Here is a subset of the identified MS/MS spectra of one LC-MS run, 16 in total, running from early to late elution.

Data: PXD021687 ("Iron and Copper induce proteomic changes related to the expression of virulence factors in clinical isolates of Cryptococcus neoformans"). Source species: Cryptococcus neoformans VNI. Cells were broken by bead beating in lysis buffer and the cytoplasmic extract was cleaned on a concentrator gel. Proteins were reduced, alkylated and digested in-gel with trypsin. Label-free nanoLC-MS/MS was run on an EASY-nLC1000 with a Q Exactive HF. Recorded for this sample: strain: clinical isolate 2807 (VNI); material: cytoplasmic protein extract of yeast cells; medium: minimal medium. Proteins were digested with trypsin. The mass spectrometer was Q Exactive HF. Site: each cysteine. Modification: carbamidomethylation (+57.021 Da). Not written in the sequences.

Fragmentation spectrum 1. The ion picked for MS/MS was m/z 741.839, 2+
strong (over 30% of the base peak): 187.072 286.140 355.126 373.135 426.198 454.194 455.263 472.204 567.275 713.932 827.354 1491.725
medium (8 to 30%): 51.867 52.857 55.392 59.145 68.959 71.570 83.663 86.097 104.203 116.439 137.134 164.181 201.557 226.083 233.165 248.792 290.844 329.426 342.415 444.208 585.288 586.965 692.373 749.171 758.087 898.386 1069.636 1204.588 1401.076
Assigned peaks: 827.354 is y8, 898.386 is y9 +A, 187.072 is b2 +EG, 373.135 is b4 +GE, 472.204 is b5 +V, 585.288 is b6 +I, 226.083 is b3-18, 355.126 is b4-18, 454.194 is b5-18, 567.275 is b6-18, 444.208 is a5, 286.140 is internal-GEV, 86.097 is imm L/I
Likeliest peptide: EGGEVIAGGSYDNSK
Confidence: 90%
Matched intensity: 48%
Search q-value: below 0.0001

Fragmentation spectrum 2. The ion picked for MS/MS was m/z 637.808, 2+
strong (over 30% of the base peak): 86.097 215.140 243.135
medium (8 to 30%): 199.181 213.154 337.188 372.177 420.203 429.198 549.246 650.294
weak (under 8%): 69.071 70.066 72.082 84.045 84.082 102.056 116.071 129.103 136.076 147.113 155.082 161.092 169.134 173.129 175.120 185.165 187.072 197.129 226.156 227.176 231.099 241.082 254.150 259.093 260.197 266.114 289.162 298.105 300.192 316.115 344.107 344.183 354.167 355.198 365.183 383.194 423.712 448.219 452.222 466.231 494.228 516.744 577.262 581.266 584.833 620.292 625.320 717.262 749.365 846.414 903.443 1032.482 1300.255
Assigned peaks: 175.120 is y1 +R, 289.162 is y2 +N, 420.203 is y3 +M, 549.246 is y4 +E, 650.294 is y5 +T, 749.365 is y6 +V, 846.414 is y7 +P, 423.712 is y7^2, 903.443 is y8 +G, 452.222 is y8^2, 1032.482 is y9 +E, 516.744 is y9^2, 581.266 is y10^2 +E, 243.135 is b2 +IE, 372.177 is b3 +E, 429.198 is b4 +G, 625.320 is b6 +PV, 354.167 is b3-18, 215.140 is a2, 344.183 is a3, 155.082 is internal-GP, 169.134 is internal-PV-28, 187.072 is internal-EG, 197.129 is internal-PV, 231.099 is internal-TE, 241.082 is internal-EE-18, 254.150 is internal-GPV, 259.093 is internal-EE, 298.105 is internal-EEG-18, 316.115 is internal-EEG, 355.198 is internal-GPVT, 383.194 is internal-EGPV, 70.066 is imm P, 72.082 is imm V, 84.045 is imm E-18, 86.097 is imm L/I, 102.056 is imm E
Likeliest peptide: IEEGPVTEMNR
Confidence: 99%
Matched intensity: 80%
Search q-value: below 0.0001

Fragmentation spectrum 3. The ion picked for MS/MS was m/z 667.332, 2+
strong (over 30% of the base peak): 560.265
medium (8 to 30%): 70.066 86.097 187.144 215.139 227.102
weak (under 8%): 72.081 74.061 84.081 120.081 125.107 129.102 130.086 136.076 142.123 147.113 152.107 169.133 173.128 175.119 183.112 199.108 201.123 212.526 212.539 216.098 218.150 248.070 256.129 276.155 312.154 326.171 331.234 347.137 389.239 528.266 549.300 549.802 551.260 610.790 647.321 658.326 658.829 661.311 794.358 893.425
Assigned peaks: 147.113 is y1 +K, 276.155 is y2 +E, 389.239 is y3 +I, 647.321 is y5 +EE, 794.358 is y6 +M(+15.99), 893.425 is y7 +V, 560.265 is y9^2 +PE, 610.790 is y10^2 +T, 215.139 is b2 +LT, 129.102 is y1-18, 130.086 is y1-17, 528.266 is y9-64^2, 551.260 is y9-18^2, 187.144 is a2, 658.326 is prec-18^2, 199.108 is internal-TP, 227.102 is internal-PE, 326.171 is internal-PEV, 70.066 is imm P, 72.081 is imm V, 74.061 is imm T, 84.081 is imm K-17, 86.097 is imm L/I, 658.829 is prec-18^2+i
Likeliest peptide: LTPEVM(+15.99)EEIEK
Confidence: 99%
Matched intensity: 83%
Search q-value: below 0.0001

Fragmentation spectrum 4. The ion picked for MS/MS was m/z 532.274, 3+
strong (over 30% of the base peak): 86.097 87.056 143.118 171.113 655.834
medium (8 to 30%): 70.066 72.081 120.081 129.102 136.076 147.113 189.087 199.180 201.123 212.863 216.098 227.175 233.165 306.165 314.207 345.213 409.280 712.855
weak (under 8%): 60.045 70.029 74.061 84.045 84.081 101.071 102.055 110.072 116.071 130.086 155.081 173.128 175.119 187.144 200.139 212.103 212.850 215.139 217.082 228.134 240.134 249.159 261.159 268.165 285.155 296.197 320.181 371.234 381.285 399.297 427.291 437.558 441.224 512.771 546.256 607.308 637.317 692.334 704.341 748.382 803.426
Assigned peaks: 147.113 is y1 +K, 74.061 is y1^2, 345.213 is y3 +PT, 637.317 is y5 +YE, 607.308 is y10^2, 655.834 is y11^2 +P, 437.558 is y11^3, 712.855 is y12^2 +N, 171.113 is b2 +GL, 285.155 is b3 +N, 129.102 is y1-18, 130.086 is y1-17, 116.071 is y2-17^2, 748.382 is y6-17, 704.341 is y12-17^2, 143.118 is a2, 155.081 is internal-PG, 200.139 is internal-LN-28, 212.103 is internal-NP, 228.134 is internal-LN, 268.165 is internal-PGL, 546.256 is internal-PGLYD, 70.066 is imm P, 84.045 is imm E-18, 84.081 is imm K-17, 86.097 is imm L/I, 87.056 is imm N, 102.055 is imm E, 136.076 is imm Y
Likeliest peptide: GLNPGLYDKYEPTK
Confidence: 90%
Matched intensity: 65%
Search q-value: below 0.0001

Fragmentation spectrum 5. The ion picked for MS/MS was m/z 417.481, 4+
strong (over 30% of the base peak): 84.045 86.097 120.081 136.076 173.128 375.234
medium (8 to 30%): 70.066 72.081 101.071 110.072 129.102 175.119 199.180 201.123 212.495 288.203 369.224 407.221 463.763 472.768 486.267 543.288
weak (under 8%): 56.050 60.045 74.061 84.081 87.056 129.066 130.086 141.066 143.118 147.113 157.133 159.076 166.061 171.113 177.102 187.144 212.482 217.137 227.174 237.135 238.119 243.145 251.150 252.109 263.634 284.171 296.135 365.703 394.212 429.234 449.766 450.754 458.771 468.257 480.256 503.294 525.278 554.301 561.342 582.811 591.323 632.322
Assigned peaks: 175.119 is y1 +R, 288.203 is y2 +L, 375.234 is y3 +S, 503.294 is y4 +Q, 159.076 is b2 +TG, 296.135 is b3 +H, 480.256 is b5 +AI, 365.703 is b7^2 +LH, 472.768 is b9^2 +TL, 554.301 is b10^2 +Y, 582.811 is b11^2 +G, 486.267 is y4-17, 243.145 is y4-18^2, 543.288 is y5-17, 141.066 is b2-18, 407.221 is b8-18^2, 463.763 is b9-18^2, 74.061 is a1, 173.128 is internal-SL-28, 199.180 is internal-IL-28, 201.123 is internal-SL, 227.174 is internal-IL, 251.150 is internal-LH, 60.045 is imm S, 84.045 is imm Q-17, 86.097 is imm L/I, 101.071 is imm Q, 110.072 is imm H, 136.076 is imm Y
Likeliest peptide: TGHAILHTLYGQSLR
Confidence: 99%
Matched intensity: 70%
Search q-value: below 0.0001

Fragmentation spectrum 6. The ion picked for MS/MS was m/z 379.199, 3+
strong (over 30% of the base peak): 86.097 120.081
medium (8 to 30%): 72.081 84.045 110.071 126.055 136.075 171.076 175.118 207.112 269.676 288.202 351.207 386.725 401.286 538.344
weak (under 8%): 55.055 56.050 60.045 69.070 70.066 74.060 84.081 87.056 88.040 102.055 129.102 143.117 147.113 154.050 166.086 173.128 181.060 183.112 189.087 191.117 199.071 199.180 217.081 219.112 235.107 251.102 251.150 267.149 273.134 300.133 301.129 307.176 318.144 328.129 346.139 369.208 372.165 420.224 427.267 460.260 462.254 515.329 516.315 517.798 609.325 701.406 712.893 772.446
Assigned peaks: 175.118 is y1 +R, 288.202 is y2 +L, 401.286 is y3 +L, 538.344 is y4 +H, 269.676 is y4^2, 701.406 is y5 +Y, 351.207 is y5^2, 772.446 is y6 +A, 386.725 is y6^2, 460.260 is y7^2 +F, 307.176 is y7^3, 217.081 is b2 +ES, 199.071 is b2-18, 346.139 is b3-18, 102.055 is a1, 189.087 is a2, 191.117 is internal-FA-28, 207.112 is internal-SF-28, 219.112 is internal-FA, 235.107 is internal-SF, 251.150 is internal-HL, 273.134 is internal-YH-28, 301.129 is internal-YH, 372.165 is internal-AYH, 60.045 is imm S, 84.045 is imm E-18, 86.097 is imm L/I, 110.071 is imm H, 120.081 is imm F, 136.075 is imm Y
Likeliest peptide: ESFAYHLLR
Confidence: 90%
Matched intensity: 77%
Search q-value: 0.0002

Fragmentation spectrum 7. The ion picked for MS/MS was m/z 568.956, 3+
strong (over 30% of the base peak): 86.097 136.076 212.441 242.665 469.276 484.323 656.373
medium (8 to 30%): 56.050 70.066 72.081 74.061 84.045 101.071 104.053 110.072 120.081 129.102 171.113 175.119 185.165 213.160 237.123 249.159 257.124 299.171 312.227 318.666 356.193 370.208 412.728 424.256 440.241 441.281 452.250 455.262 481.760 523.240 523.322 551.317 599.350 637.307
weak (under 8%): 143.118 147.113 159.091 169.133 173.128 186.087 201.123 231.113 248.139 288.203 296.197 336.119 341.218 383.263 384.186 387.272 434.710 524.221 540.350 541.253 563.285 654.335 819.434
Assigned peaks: 175.119 is y1 +R, 288.203 is y2 +I, 387.272 is y3 +V, 484.323 is y4 +P, 242.665 is y4^2, 599.350 is y5 +D, 656.373 is y6 +G, 819.434 is y7 +Y, 541.253 is b4, 654.335 is b5 +L, 523.240 is b4-18, 524.221 is b4-17, 637.307 is b5-17, 318.666 is b5-18^2, 384.186 is b6-18^2, 434.710 is b7-18^2, 101.071 is a1, 248.139 is a2, 563.285 is prec-17^3, 185.165 is internal-VI-28, 213.160 is internal-VI, 336.119 is internal-YGD, 70.066 is imm P, 72.081 is imm V, 74.061 is imm T, 84.045 is imm Q-17, 86.097 is imm L/I, 104.053 is imm M, 110.072 is imm H, 120.081 is imm F, 136.076 is imm Y
Likeliest peptide: QFQHLMTYGDPVIR
Confidence: 99%
Matched intensity: 62%
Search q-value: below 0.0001

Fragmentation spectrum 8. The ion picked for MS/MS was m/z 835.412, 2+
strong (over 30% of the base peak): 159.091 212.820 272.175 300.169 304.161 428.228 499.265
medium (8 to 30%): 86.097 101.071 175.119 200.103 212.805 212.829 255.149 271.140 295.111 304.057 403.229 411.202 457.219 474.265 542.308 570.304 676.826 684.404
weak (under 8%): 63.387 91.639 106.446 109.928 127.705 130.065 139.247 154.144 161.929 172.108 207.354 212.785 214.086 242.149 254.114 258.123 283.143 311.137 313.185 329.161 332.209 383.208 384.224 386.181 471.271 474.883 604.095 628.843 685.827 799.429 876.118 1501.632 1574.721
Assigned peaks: 175.119 is y1 +R, 304.161 is y2 +E, 403.229 is y3 +V, 474.265 is y4 +A, 684.404 is y6 +PI, 799.429 is y7 +D, 685.827 is y13^2, 300.169 is b2 +WI, 428.228 is b3 +Q, 499.265 is b4 +A, 570.304 is b5 +A, 676.826 is y13-18^2, 411.202 is b3-17, 272.175 is a2, 471.271 is a4, 542.308 is a5, 172.108 is internal-QA-28, 200.103 is internal-QA, 242.149 is internal-IQ, 271.140 is internal-QAA, 313.185 is internal-IQA, 384.224 is internal-IQAA, 86.097 is imm L/I, 101.071 is imm Q, 159.091 is imm W
Likeliest peptide: WIQAAGEDDPIAVER
Confidence: 99%
Matched intensity: 67%
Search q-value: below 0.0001

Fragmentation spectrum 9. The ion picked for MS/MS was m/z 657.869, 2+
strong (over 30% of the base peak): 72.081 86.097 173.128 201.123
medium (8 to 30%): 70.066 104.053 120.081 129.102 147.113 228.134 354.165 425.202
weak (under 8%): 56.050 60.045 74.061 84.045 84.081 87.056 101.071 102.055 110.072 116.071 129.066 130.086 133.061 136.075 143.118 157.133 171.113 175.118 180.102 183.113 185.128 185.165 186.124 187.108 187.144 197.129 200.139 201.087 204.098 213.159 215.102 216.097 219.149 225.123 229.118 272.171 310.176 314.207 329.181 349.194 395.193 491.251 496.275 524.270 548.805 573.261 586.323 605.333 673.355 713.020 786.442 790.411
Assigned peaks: 147.113 is y1 +K, 310.176 is y2 +Y, 586.323 is y4 +YI, 673.355 is y5 +S, 786.442 is y6 +L, 201.123 is b2 +TV, 314.207 is b3 +L, 129.102 is y1-18, 130.086 is y1-17, 548.805 is y9-18^2, 183.113 is b2-18, 74.061 is a1, 173.128 is a2, 185.165 is internal-VL-28, 200.139 is internal-LN-28, 213.159 is internal-VL, 216.097 is internal-NT, 228.134 is internal-LN, 329.181 is internal-LNT, 60.045 is imm S, 72.081 is imm V, 84.081 is imm K-17, 86.097 is imm L/I, 87.056 is imm N, 136.075 is imm Y
Likeliest peptide: TVLNTLSYIYK
Confidence: 99%
Matched intensity: 67%
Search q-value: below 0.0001

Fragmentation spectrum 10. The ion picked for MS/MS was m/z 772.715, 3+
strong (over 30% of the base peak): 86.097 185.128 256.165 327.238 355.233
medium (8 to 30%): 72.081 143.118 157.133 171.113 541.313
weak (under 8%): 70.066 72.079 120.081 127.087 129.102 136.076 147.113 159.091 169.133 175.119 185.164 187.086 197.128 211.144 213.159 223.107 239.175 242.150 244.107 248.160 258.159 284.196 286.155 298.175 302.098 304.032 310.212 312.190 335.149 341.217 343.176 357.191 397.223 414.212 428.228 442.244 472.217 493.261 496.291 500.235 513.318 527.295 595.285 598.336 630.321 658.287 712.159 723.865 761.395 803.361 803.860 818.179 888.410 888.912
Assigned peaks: 147.113 is y1 +K, 248.160 is y2 +T, 493.261 is y5 +GTS, 630.321 is y6 +H, 803.361 is y16^2, 888.410 is y18^2 +GL, 185.128 is b2 +AL, 256.165 is b3 +A, 355.233 is b4 +V, 541.313 is b5 +W, 598.336 is b6 +G, 129.102 is y1-18, 157.133 is a2, 327.238 is a4, 513.318 is a5, 143.118 is internal-AV-28, 171.113 is internal-AV, 242.150 is internal-GAI, 244.107 is internal-WG, 258.159 is internal-VW-28, 284.196 is internal-LAV, 286.155 is internal-VW, 302.098 is internal-DAD, 341.217 is internal-VGAI, 343.176 is internal-VWG, 357.191 is internal-AVW, 414.212 is internal-AVWG, 472.217 is internal-WGLD, 72.081 is imm V, 86.097 is imm L/I, 803.860 is y16^2+i, 888.912 is y18^2+i
Likeliest peptide: ALAVWGLDADSVGAISCHGTSTK
Confidence: 90%
Matched intensity: 81%
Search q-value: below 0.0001

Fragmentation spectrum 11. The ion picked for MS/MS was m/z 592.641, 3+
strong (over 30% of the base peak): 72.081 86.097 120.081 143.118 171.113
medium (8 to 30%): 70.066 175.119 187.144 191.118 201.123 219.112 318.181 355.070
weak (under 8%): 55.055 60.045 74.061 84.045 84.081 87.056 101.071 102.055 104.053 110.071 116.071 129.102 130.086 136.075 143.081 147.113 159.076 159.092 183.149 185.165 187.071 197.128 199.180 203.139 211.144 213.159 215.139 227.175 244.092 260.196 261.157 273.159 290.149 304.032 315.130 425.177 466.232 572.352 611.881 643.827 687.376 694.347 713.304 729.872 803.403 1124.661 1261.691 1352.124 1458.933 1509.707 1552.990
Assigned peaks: 175.119 is y1 +R, 572.352 is y5, 687.376 is y6 +D, 643.827 is y11^2, 694.347 is y12^2 +T, 729.872 is y13^2 +A, 803.403 is y14^2 +F, 171.113 is b2 +VA, 318.181 is b3 +F, 143.118 is a2, 191.118 is internal-AF-28, 201.123 is internal-SL, 219.112 is internal-AF, 261.157 is internal-LF, 290.149 is internal-AFA, 60.045 is imm S, 72.081 is imm V, 74.061 is imm T, 84.045 is imm Q-17, 86.097 is imm L/I, 101.071 is imm Q, 110.071 is imm H, 120.081 is imm F
Likeliest peptide: VAFATSLFDHDGIQVR
Confidence: 90%
Matched intensity: 68%
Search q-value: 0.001

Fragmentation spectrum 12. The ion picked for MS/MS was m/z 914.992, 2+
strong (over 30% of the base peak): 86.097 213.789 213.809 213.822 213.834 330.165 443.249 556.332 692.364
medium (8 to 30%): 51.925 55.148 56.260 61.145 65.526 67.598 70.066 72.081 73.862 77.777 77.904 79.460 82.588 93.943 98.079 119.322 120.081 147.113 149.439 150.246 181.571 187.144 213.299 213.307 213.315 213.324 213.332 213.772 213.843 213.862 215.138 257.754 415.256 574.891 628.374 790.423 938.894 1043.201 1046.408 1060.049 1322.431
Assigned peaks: 147.113 is y1 +K, 692.364 is y6, 215.138 is b2 +IT, 330.165 is b3 +D, 443.249 is b4 +L, 556.332 is b5 +I, 187.144 is a2, 415.256 is a4, 70.066 is imm P, 86.097 is imm L/I, 120.081 is imm F
Likeliest peptide: ITDLISFYALPSTIM(+15.99)K
Confidence: 90%
Matched intensity: 32%
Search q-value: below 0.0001

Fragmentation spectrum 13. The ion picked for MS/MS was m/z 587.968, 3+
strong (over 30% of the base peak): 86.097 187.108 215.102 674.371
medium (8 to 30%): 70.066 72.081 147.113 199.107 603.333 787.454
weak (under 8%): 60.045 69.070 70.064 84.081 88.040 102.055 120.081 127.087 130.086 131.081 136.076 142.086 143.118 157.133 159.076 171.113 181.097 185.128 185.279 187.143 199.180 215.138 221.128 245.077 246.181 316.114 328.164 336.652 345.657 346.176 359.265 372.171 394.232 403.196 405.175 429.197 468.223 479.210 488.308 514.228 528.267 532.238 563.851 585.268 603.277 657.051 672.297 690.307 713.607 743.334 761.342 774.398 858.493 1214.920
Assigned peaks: 147.113 is y1 +K, 246.181 is y2 +V, 359.265 is y3 +I, 488.308 is y4 +E, 603.333 is y5 +D, 674.371 is y6 +A, 787.454 is y7 +I, 394.232 is y7^2, 858.493 is y8 +A, 774.398 is y15^2, 215.102 is b2 +DV, 130.086 is y1-17, 88.040 is a1, 187.108 is a2, 131.081 is internal-AS-28, 157.133 is internal-AI-28, 159.076 is internal-AS, 171.113 is internal-PT-28, 181.097 is internal-PT-18, 185.128 is internal-AI, 199.107 is internal-PT, 245.077 is internal-DE, 316.114 is internal-ADE, 328.164 is internal-PTF-18, 346.176 is internal-PTF, 403.196 is internal-PTFG, 405.175 is internal-FGEA, 429.197 is internal-IADE, 532.238 is internal-PTFGE, 603.277 is internal-PTFGEA, 60.045 is imm S, 70.066 is imm P, 72.081 is imm V, 84.081 is imm K-17, 86.097 is imm L/I, 102.055 is imm E, 120.081 is imm F
Likeliest peptide: DVPTFGEASAIADEIVK
Confidence: 99%
Matched intensity: 87%
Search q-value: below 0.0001

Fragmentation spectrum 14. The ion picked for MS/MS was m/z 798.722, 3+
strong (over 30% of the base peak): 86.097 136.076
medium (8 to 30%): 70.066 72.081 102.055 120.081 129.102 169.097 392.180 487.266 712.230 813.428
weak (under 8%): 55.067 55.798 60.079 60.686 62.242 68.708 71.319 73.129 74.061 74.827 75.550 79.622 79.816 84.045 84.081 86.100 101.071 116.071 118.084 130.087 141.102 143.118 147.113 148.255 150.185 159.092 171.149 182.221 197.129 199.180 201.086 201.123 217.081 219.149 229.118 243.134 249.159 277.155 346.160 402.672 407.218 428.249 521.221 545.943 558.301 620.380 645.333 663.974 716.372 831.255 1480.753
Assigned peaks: 147.113 is y1 +K, 74.061 is y1^2, 487.266 is y4 +PGW, 558.301 is y5 +A, 645.333 is y6 +S, 716.372 is y7 +A, 813.428 is y8 +P, 407.218 is y8^2, 169.097 is b2 +AP, 129.102 is y1-18, 130.087 is y1-17, 141.102 is a2, 201.123 is internal-LD-28, 217.081 is internal-DT, 229.118 is internal-LD, 243.134 is internal-EI, 249.159 is internal-YL-28, 277.155 is internal-YL, 392.180 is internal-YLD, 521.221 is internal-EYLD, 70.066 is imm P, 84.045 is imm E-18, 84.081 is imm K-17, 86.097 is imm L/I, 102.055 is imm E, 136.076 is imm Y, 159.092 is imm W
Likeliest peptide: APYSADEILEYLDTPASAPGWK
Confidence: 90%
Matched intensity: 71%
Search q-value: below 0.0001

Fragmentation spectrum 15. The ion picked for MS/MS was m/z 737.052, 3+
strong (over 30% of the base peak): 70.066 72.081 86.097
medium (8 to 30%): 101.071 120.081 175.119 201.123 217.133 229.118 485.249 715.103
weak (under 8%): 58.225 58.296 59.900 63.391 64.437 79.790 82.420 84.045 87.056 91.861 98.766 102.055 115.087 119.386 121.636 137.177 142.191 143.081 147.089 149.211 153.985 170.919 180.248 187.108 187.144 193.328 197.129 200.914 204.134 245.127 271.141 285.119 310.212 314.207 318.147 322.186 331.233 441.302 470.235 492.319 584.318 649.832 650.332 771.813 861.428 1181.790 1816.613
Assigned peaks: 175.119 is y1 +R, 322.186 is y2 +F, 485.249 is y3 +Y, 584.318 is y4 +V, 649.832 is y10^2, 143.081 is b2 +AA, 271.141 is b4 +GA, 470.235 is b6 +AQ, 115.087 is a2, 201.123 is internal-SL, 217.133 is internal-PF-28, 229.118 is internal-LD, 245.127 is internal-PF, 314.207 is internal-SLI, 70.066 is imm P, 72.081 is imm V, 84.045 is imm Q-17, 86.097 is imm L/I, 87.056 is imm N, 101.071 is imm Q, 120.081 is imm F, 650.332 is y10^2+i
Likeliest peptide: AAGAAQSLIQPFLDNQVYFR
Confidence: 90%
Matched intensity: 65%
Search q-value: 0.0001

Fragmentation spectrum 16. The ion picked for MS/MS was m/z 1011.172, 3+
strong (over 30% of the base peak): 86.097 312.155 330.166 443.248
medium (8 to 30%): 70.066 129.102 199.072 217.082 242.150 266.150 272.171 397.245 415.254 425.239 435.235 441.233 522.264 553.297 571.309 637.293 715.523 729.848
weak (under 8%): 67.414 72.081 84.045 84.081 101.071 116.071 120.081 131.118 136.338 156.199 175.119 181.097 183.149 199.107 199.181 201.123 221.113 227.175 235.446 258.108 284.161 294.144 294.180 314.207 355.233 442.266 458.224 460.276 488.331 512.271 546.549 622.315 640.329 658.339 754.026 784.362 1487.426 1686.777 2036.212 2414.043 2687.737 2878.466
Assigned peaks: 175.119 is y1 +R, 272.171 is y2 +P, 435.235 is y3 +Y, 522.264 is y4 +S, 637.293 is y5 +D, 784.362 is y6 +F, 729.848 is y12^2, 217.082 is b2 +ES, 330.166 is b3 +L, 443.248 is b4 +L, 571.309 is b5 +Q, 658.339 is b6 +S, 199.072 is b2-18, 312.155 is b3-18, 425.239 is b4-18, 553.297 is b5-18, 640.329 is b6-18, 415.254 is a4, 181.097 is internal-PT-18, 199.107 is internal-PT, 199.181 is internal-LL-28, 201.123 is internal-SL, 227.175 is internal-LL, 242.150 is internal-LQ, 314.207 is internal-SLL, 355.233 is internal-LLQ, 441.233 is internal-PTIE, 442.266 is internal-SLLQ, 70.066 is imm P, 84.045 is imm E-18, 84.081 is imm K-17, 86.097 is imm L/I, 101.071 is imm Q, 120.081 is imm F
Likeliest peptide: ESLLQSFSDLDKPLPTIESFFDSYPR
Confidence: 90%
Matched intensity: 80%
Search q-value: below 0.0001